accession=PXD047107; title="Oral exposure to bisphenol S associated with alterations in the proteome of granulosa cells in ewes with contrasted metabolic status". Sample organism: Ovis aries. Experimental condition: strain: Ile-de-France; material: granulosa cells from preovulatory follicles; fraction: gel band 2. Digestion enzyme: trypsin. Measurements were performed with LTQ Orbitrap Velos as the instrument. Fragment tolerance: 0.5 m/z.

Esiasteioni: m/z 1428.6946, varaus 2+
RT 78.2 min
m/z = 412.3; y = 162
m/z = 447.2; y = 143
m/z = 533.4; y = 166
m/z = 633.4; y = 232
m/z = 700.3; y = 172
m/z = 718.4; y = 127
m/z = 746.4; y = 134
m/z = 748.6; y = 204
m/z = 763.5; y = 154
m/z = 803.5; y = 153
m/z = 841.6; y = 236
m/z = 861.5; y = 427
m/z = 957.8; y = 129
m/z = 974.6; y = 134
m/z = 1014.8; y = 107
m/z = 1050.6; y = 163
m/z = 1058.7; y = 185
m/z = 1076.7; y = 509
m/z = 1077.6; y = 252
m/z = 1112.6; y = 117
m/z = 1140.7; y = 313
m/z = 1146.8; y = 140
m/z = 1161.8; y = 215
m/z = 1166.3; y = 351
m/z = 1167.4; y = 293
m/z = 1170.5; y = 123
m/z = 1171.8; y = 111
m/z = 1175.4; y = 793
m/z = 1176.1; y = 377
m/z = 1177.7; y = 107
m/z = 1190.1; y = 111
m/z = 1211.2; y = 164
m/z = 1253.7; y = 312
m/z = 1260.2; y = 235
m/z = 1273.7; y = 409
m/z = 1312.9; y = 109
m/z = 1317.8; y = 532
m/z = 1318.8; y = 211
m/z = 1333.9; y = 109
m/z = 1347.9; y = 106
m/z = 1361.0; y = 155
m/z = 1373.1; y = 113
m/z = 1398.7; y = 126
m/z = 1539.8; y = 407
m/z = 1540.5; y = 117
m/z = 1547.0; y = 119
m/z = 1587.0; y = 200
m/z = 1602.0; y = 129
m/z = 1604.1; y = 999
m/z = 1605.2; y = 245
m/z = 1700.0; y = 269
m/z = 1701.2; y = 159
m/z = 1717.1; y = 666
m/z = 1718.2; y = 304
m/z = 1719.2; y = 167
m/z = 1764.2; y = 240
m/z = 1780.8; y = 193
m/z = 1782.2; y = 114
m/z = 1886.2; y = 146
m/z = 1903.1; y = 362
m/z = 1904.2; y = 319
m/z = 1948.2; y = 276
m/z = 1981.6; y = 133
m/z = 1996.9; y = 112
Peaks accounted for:
y_5: 533.4
y_7: 748.6
y_8: 861.5
y_10: 1076.7
y_12: 1317.8
y_14: 1547.0
y_15: 1604.1
y_16: 1717.1
y_17: 1903.1
y_21^2: 1175.4
y_23^2: 1260.2
b_9: 1140.7
b_10: 1253.7
b_13: 1539.8
y_10-H2O: 1058.7
y_16-NH3: 1700.0
y_21-H2O^2: 1166.3
a_7: 763.5
a_9: 1112.6
y_10 M+1: 1077.6
y_12 M+1: 1318.8
y_15 M+1: 1605.2
y_16-NH3 M+1: 1701.2
y_16 M+1: 1718.2
y_17 M+1: 1904.2
What it could be:
  YC(+71.04)GIPGEYWLGNDKISQLTNMGPTK (70%)
Precursor neutral mass: 2855.375 Da